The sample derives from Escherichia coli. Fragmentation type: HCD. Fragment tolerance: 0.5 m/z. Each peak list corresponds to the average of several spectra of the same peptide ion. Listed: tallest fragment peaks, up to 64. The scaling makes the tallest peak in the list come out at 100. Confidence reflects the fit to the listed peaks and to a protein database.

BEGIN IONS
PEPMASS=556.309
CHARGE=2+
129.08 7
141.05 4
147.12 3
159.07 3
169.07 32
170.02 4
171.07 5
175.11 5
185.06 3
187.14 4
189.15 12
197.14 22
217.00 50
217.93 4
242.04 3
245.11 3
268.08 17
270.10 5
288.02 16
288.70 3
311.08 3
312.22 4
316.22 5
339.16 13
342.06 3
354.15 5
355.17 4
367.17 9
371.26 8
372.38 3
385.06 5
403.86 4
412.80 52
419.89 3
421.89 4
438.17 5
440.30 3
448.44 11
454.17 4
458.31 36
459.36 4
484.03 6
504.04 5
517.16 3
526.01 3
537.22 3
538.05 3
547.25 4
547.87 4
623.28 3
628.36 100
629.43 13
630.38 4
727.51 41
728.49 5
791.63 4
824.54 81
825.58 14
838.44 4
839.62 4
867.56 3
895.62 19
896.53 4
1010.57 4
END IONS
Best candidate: TDAPVAVSPVR
Estimated probability: 0.99
Modifications: none; Bond coverage: 9 of 10; Protein match: Tetraacyldisaccharide 4'-kinase (lpxK, P27300); Order not fixed by the main ion series: A6-V7
Assignments:
175.11,y1+
371.26,y3+
458.31,y4+
628.36,y6+
727.51,y7+
824.54,y8+
412.80,y8++
895.62,y9+
448.44,y9++
1010.57,y10+
217.00,b2+
288.02,b3+
385.06,b4+
838.44,b9+
354.15,y3-NH3+
440.30,y4-H2O+
270.10,b3-H2O+
367.17,b4-H2O+
537.22,b6-H2O+
189.15,a2+
459.36,y4+ 13C
629.43,y6+ 13C
728.49,y7+ 13C
825.58,y8+ 13C
896.53,y9+ 13C